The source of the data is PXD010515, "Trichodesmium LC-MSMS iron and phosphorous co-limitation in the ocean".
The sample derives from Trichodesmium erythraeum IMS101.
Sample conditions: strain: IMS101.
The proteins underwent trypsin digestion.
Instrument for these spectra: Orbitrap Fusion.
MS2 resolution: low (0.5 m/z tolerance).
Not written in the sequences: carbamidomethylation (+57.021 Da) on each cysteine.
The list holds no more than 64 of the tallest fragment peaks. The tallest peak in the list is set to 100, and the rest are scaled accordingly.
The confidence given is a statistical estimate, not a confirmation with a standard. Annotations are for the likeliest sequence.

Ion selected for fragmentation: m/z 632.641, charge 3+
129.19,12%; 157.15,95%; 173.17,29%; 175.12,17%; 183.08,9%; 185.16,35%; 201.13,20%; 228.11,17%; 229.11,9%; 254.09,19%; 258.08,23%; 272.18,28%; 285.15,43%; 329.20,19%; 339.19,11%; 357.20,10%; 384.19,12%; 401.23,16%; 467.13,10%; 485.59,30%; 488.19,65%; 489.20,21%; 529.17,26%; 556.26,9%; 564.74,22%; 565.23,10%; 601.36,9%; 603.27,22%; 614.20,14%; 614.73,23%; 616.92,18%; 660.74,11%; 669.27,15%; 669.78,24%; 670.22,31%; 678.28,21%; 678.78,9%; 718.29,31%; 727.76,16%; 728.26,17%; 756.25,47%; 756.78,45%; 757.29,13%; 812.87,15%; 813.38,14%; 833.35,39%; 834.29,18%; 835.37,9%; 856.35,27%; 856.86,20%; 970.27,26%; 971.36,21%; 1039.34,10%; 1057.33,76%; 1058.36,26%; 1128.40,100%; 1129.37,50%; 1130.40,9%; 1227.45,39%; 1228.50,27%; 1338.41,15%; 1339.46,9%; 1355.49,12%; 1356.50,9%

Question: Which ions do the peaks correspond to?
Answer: 175.12: y(1); 401.23: y(3); 201.13: y(3) 2+; 488.19: y(4); 603.27: y(5); 718.29: y(6); 833.35: y(7); 970.27: y(8); 1057.33: y(9); 529.17: y(9) 2+; 1128.40: y(10); 564.74: y(10) 2+; 1227.45: y(11); 614.73: y(11) 2+; 1355.49: y(12); 678.28: y(12) 2+; 728.26: y(13) 2+; 756.25: y(14) 2+; 812.87: y(15) 2+; 856.35: y(16) 2+; 185.16: b(2); 272.18: b(3); 669.27: b(7); 384.19: y(3)-NH3; 254.09: b(3)-H2O; 157.15: a(2); 357.20: a(4); 485.59: y(13) 3+ or y(8) 2+; 489.20: y(4) 13C; 834.29: y(7) 13C; 1058.36: y(9) 13C; 1129.37: y(10) 13C; 1228.50: y(11) 13C; 1356.50: y(12) 13C

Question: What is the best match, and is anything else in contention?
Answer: ALSLGVQVASHDDDSPER
P(correct): 99%
Alternative assignments: none found

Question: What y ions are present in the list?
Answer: y1, y3, y4, y5, y6, y7, y8, y9, y10, y11, y12, y13, y14, y15 and y16.

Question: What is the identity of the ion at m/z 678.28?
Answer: m/z 678.28 is assigned as y(12) 2+, that is, the last 12 residues (QVASHDDDSPER), charge 2+.